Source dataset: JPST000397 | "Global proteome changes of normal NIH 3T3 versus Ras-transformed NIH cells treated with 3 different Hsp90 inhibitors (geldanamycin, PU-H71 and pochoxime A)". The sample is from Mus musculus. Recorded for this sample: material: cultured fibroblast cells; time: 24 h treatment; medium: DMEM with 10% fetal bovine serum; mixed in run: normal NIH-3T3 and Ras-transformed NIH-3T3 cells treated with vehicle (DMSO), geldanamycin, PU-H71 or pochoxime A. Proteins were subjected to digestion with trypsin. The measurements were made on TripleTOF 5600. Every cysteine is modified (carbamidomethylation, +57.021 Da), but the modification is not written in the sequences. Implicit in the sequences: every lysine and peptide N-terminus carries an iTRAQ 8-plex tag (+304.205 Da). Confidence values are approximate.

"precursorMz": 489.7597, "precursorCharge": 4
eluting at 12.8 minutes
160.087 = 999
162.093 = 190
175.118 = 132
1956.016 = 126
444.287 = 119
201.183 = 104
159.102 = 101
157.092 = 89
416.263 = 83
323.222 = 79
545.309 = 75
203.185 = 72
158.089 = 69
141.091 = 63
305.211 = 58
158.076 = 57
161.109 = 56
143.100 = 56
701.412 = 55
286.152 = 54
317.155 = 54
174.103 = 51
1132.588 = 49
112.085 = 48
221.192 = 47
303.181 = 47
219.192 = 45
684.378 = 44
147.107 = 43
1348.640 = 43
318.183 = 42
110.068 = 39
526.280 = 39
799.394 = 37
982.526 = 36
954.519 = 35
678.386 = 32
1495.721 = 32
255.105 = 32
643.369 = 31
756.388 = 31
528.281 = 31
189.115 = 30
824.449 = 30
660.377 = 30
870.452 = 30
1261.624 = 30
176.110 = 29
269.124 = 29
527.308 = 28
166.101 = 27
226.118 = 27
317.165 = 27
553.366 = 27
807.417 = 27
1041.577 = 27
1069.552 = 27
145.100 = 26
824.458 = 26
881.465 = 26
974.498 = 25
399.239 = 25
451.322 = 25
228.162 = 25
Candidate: RFSEGTSADREIQR (near certain)
Modified residues: only the fixed ones | Formula: C74[13C]7H134N27[15N]O28 | Precursor error: -1.6 ppm | Cleavages seen: 12 of 13 | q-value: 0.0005 | Taxon: Mus musculus
What each peak is: y1+ at 175.118 | y2-NH3+ at 286.152 | y2+ at 303.181 | intact tag at 305.211 | y3-NH3+ at 399.239 | y3+ at 416.263 | b7-H2O++ at 526.280 | y4-NH3+ at 528.281 | y4+ at 545.309 | b3-NH3+ at 678.386 | y5-NH3+ at 684.378 | y5+ at 701.412 | y6-NH3+ at 799.394 | b4-NH3+ at 807.417 | b4+ at 824.458 | y7-NH3+ at 870.452 | b5+ at 881.465 | y8+ at 974.498 | b6+ at 982.526 | b7+ at 1069.552 | y10+ at 1132.588 | y11+ at 1261.624 | y12+ at 1348.640 | y13+ at 1495.721 | prec+ at 1956.016